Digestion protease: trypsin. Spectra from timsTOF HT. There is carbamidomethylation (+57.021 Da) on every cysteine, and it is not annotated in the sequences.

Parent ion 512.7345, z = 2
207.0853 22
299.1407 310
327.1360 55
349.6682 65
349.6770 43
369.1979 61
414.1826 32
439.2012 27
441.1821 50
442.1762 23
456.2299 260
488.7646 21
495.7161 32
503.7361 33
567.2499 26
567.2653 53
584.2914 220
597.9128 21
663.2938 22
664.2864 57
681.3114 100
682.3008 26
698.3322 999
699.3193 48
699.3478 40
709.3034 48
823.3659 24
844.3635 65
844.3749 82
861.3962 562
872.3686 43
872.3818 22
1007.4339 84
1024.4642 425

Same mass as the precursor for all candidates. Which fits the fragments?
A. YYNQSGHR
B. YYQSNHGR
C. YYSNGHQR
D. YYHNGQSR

Answer: A

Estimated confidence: 99%
Assignments: 698.3322 (y6+), 861.3962 (y7+), 1024.4642 (prec+), 299.1407 (a2+), 456.2299 (y4+), 584.2914 (y5+), 681.3114 (y6-NH3+), 844.3749 (y7-NH3+), 349.6682 (y6++), 369.1979 (y3+), 327.1360 (b2+), 567.2653 (y5-NH3+), 441.1821 (b3+), 503.7361 (prec-H2O++), 439.2012 (y4-NH3+)